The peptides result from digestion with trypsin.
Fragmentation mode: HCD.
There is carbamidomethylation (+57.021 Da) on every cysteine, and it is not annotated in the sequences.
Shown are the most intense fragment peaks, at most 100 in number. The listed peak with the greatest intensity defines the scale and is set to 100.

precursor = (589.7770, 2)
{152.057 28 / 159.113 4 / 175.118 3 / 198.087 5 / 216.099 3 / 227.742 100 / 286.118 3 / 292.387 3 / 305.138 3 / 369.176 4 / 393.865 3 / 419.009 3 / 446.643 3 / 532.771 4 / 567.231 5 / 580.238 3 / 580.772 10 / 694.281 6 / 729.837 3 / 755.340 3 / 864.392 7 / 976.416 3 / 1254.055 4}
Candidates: {"QSVAVNESCGK": 0.90}
PTMs: only the fixed ones | Error: -0.2 ppm | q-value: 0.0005 | Precursor neutral mass: 1177.539 Da
Peak labels:
* 198.09 = b2-H2O
* 216.10 = b2
* 369.18 = b4-NH3
* 580.24 = y5
* 580.77 = precursor-H2O++
* 694.28 = y6
* 864.39 = y8